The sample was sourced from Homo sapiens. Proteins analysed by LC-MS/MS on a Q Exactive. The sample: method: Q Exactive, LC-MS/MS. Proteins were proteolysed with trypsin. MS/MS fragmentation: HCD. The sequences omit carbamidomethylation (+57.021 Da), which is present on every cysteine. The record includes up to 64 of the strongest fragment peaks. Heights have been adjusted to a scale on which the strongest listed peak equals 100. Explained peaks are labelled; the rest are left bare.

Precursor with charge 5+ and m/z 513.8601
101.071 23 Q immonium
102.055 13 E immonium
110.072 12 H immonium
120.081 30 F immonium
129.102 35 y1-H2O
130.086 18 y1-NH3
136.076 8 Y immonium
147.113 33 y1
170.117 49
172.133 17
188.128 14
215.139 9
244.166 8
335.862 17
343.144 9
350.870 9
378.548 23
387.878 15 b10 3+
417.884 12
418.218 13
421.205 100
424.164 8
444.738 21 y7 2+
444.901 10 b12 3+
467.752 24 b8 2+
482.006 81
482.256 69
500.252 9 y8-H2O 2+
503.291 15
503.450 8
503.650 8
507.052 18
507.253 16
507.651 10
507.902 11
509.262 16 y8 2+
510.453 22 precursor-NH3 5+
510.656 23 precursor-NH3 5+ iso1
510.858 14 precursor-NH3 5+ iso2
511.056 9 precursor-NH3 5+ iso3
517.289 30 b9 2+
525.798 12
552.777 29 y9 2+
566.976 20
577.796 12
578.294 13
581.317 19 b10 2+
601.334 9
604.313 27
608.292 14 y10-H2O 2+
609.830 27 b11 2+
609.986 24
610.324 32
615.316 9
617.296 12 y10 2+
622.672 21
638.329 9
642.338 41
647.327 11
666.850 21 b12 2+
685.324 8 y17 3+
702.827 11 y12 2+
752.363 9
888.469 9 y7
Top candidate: GRAVQHREVQGNESEAFRGYFK, probability 90%
Chemical formula: C111H169N37O34
Theoretical neutral mass: 2564.2633 Da
Intensity explained: 40%
Cleavages seen: 10 of 21
Source protein: Villin-1 (VIL1, P09327)
Protein's organism: Homo sapiens
Neutral mass: 2564.264 Da
Residues the ladder does not order: G1-Q5, H6-E8, A16-F21